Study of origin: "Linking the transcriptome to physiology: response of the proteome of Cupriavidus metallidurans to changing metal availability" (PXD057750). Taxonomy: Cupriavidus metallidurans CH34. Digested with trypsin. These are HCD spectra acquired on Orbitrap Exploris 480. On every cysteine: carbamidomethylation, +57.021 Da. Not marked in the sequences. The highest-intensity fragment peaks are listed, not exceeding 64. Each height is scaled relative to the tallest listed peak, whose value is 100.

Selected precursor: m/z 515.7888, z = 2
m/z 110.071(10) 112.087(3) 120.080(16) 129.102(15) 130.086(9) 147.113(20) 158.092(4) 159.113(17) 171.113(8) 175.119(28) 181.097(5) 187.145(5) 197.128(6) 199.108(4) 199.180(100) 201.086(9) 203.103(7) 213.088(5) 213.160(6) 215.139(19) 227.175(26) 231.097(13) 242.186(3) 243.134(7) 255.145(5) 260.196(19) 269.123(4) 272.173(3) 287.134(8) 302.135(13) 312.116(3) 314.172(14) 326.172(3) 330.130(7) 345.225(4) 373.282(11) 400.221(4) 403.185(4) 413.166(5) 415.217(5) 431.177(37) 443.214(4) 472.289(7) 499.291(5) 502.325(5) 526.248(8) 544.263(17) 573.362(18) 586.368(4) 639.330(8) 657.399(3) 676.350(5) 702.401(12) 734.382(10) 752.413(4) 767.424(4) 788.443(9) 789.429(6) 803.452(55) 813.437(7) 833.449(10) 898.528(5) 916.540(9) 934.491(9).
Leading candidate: EIMAQLGIR (confidence 0.90)
Modified residues: none
Elemental formula: C44H79N13O13S
Theoretical neutral mass: 1029.5641 Da
Matched intensity: 11%
Backbone bonds with an ion: 5 of 8
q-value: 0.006
Source protein: Glutamate synthase [NADPH] large chain (gltB, Q1LI91)
Species: Cupriavidus metallidurans
Residues whose order the peaks leave open: E1-I2, Q5-L6, G7-I8
Assigned peaks:
m/z 110.071(10)(?) 112.087(3)(imm(R-NH3)) 120.080(16)(?) 129.102(15)(?) 130.086(9)(?) 147.113(20)(?) 158.092(4)(y1-NH3) 159.113(17)(?) 171.113(8)(?) 175.119(28)(y1) 181.097(5)(?) 187.145(5)(?) 197.128(6)(?) 199.108(4)(?) 199.180(100)(?) 201.086(9)(?) 203.103(7)(?) 213.088(5)(?) 213.160(6)(?) 215.139(19)(a2) 227.175(26)(?) 231.097(13)(?) 242.186(3)(?) 243.134(7)(b2) 255.145(5)(?) 260.196(19)(?) 269.123(4)(?) 272.173(3)(?) 287.134(8)(?) 302.135(13)(?) 312.116(3)(?) 314.172(14)(?) 326.172(3)(?) 330.130(7)(?) 345.225(4)(y3) 373.282(11)(?) 400.221(4)(?) 403.185(4)(?) 413.166(5)(?) 415.217(5)(?) 431.177(37)(?) 443.214(4)(?) 472.289(7)(?) 499.291(5)(?) 502.325(5)(?) 526.248(8)(?) 544.263(17)(?) 573.362(18)(?) 586.368(4)(y5) 639.330(8)(?) 657.399(3)(y6) 676.350(5)(?) 702.401(12)(?) 734.382(10)(?) 752.413(4)(?) 767.424(4)(?) 788.443(9)(y7) 789.429(6)(?) 803.452(55)(?) 813.437(7)(?) 833.449(10)(?) 898.528(5)(?) 916.540(9)(?) 934.491(9)(?).
Further peaks fit a co-eluting peptide: LLTEAEILK, charge 2, m/z 515.31; its peaks: y1 (147.113), b2 (227.175), y2 (260.196), y3 (373.282), y4 (502.325), y5 (573.362), y6 (702.401), y7 (803.452), y8 (916.540)